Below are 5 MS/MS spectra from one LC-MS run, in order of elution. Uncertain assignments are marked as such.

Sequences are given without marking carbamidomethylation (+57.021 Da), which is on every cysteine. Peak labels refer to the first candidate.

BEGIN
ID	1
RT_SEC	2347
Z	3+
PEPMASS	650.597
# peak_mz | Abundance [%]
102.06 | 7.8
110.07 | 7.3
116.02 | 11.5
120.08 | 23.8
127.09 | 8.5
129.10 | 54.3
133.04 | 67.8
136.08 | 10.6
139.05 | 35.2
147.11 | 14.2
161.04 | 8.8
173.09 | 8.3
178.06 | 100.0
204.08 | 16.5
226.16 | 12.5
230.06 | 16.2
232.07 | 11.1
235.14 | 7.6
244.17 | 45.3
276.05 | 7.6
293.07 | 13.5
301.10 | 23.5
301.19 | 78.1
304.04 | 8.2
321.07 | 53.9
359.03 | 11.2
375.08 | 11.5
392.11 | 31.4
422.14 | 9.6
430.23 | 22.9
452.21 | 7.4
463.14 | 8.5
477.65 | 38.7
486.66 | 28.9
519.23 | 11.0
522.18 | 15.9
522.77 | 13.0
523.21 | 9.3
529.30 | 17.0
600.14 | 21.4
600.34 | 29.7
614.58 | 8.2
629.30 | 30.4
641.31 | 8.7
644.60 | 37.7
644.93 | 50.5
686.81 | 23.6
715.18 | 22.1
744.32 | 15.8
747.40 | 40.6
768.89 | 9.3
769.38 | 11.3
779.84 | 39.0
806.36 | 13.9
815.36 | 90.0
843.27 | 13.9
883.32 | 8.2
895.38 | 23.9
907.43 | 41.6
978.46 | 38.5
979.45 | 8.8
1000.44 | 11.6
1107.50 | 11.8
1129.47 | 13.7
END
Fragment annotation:
- 147.11: y1
- 244.17: y2
- 301.19: y3
- 430.23: y4
- 529.30: y5
- 600.34: y6
- 747.40: y7
- 907.43: y8
- 978.46: y9
- 1107.50: y10
- 744.32: y13^2+
- 779.84: y14^2+
- 815.36: y15^2+
- 895.38: y16^2+
- 321.07: b2
- 392.11: b3
- 463.14: b4
- 600.14: b5
- 715.18: b6
- 843.27: b7
- 422.14: b7^2+
- 486.66: b8^2+
- 522.18: b9^2+
- 129.10: y1-H2O
- 226.16: y2-H2O
- 806.36: y15-H2O^2+
- 477.65: b8-H2O^2+
- 133.04: a1
- 293.07: a2
- 644.60: precursor-H2O^3+
- 644.93: precursor-NH3^3+
- 204.08: internal-CA-CO
- 232.07: internal-CA
- 102.06: imm(E)
- 120.08: imm(F)
Candidate sequences:
#1 CCAADDKEACFAVEGPK with a sodium ion in place of a proton (+21.982 Da); the site is not settled	strong

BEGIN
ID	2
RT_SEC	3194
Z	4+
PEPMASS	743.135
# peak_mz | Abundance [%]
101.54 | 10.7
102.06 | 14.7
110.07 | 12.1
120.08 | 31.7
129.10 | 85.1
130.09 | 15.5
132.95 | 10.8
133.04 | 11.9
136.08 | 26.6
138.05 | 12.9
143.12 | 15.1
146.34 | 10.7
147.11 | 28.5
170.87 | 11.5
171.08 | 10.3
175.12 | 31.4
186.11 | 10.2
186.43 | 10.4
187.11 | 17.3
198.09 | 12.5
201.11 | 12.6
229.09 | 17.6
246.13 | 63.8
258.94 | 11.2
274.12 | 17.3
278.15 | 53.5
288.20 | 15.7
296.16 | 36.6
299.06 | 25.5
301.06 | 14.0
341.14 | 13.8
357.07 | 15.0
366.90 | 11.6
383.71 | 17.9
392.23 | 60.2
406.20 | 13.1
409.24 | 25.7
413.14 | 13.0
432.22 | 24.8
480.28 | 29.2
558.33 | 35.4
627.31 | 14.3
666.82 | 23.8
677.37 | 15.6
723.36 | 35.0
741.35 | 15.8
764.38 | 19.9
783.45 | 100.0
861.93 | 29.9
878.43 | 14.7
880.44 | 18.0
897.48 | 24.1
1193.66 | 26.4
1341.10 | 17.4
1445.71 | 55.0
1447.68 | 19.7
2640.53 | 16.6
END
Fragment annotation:
- 175.12: y1
- 288.20: y2
- 558.33: y5
- 783.45: y7
- 392.23: y7^2+
- 897.48: y8
- 274.12: b2
- 666.82: b11^2+
- 1445.71: b12
- 723.36: b12^2+
- 383.71: y7-NH3^2+
- 861.93: b15-H2O^2+
- 133.04: a1
- 246.13: a2
- 278.15: internal-PPT-H2O
- 296.16: internal-PPT
- 409.24: internal-IPPT
- 480.28: internal-PPTLA
- 627.31: internal-PPTLAM[Oxidation]
- 102.06: imm(E)
- 110.07: imm(H)
Candidate sequences:
#1 CITELEQHLHAIPPTLAM[Oxidation]NPQAQALR with an M+1 precursor	strong

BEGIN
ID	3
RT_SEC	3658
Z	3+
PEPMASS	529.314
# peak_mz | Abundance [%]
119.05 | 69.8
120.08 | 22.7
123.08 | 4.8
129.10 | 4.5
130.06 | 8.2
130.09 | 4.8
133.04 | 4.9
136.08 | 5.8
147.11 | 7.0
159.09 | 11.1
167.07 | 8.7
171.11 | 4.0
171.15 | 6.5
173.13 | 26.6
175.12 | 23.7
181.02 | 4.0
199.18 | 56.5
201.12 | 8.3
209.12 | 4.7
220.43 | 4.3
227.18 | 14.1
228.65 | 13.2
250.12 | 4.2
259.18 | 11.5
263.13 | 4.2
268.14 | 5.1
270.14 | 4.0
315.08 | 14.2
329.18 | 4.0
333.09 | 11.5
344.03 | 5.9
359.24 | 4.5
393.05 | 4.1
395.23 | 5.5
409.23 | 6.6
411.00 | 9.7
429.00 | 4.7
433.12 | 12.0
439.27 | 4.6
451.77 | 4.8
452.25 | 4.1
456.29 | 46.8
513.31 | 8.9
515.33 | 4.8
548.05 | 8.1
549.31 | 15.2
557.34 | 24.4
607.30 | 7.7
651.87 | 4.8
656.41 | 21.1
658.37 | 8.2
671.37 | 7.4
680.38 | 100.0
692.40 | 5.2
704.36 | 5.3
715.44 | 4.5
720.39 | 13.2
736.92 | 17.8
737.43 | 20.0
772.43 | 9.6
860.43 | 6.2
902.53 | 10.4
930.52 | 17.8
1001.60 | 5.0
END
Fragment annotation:
- 175.12: y1
- 359.24: y3
- 456.29: y4
- 228.65: y4^2+
- 557.34: y5
- 656.41: y6
- 651.87: y12^2+
- 680.38: y13^2+
- 736.92: y14^2+
- 227.18: b2
- 607.30: b6
- 720.39: b7
- 930.52: b9
- 439.27: y4-NH3
- 671.37: y13-H2O^2+
- 199.18: a2
- 692.40: a7
- 902.53: a9
- 171.11: internal-LG
- 173.13: internal-VT-CO
- 201.12: internal-VT
- 270.14: internal-TPA
- 737.43: y14^2+ isotope
Candidate sequences:
#1 LLGATELPIVTPALR + a sodium ion in place of a proton (+21.982 Da) (site open)	strong

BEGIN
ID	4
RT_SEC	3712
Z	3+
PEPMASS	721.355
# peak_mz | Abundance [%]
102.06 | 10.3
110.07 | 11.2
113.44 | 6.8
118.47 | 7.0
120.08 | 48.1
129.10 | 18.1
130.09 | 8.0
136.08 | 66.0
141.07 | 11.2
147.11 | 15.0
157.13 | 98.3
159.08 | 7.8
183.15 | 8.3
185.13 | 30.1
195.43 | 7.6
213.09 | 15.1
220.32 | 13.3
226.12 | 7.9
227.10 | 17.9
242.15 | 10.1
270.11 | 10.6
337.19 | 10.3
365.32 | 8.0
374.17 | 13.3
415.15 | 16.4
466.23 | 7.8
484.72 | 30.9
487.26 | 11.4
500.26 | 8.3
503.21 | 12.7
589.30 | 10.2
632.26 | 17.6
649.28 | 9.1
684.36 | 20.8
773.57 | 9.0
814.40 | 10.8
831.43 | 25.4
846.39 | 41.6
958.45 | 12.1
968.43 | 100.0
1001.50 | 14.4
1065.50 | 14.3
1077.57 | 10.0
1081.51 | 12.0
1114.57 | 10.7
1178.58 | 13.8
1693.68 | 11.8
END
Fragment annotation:
- 147.11: y1
- 337.19: y2
- 466.23: y3
- 968.43: y7
- 484.72: y7^2+
- 684.36: b6
- 831.43: b7
- 1081.51: b9
- 129.10: y1-H2O
- 130.09: y1-NH3
- 226.12: b2-NH3
- 814.40: b7-NH3
- 589.30: b10-NH3^2+
- 157.13: internal-IA-CO
- 185.13: internal-IA
- 227.10: internal-PE
- 374.17: internal-PEF
- 503.21: internal-PEFE
- 632.26: internal-PEFEE
- 102.06: imm(E)
- 120.08: imm(F)
- 136.08: imm(Y)
Candidate sequences:
#1 NKQEIAFYSLPEFEEW[Trp->Kynurenin]K	weak

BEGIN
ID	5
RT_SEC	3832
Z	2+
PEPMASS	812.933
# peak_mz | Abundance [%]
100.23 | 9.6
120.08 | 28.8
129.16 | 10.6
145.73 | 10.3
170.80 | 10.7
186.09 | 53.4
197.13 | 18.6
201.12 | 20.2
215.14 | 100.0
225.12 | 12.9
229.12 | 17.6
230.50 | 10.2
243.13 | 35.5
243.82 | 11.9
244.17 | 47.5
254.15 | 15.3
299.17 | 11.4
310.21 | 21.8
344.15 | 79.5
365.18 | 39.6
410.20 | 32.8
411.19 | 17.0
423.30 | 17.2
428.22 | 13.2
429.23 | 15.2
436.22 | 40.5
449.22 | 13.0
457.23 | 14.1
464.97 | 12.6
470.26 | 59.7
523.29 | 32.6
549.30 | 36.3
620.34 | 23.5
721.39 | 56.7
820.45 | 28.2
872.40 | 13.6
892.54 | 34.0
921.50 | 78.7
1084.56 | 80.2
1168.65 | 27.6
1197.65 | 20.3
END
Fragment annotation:
- 365.18: y2
- 436.22: y3
- 549.30: y4
- 620.34: y5
- 721.39: y6
- 820.45: y7
- 921.50: y8
- 1084.56: y9
- 1197.65: y10
- 243.13: b2
- 428.22: b4
- 225.12: b2-H2O
- 410.20: b4-H2O
- 411.19: b4-NH3
- 523.29: b5-H2O
- 215.14: a2
- 186.09: internal-AN
- 201.12: internal-TV
- 299.17: internal-IAN
Candidate sequences:
#1 EIANLYTVTALAW[Dioxidation]K	strong

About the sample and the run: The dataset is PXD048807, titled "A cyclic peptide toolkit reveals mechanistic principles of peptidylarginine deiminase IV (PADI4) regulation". Sample source (organism): Mus musculus. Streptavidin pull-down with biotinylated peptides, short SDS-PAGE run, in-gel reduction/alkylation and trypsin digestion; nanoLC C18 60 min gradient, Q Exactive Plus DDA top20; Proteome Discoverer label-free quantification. Conditions of this sample: strain: E14 mouse embryonic stem cells; material: cell lysate; genotype: stable expression of human PADI4; extract: cyclic peptide pull-down. The digest was prepared with trypsin. Method used for fragmentation: HCD.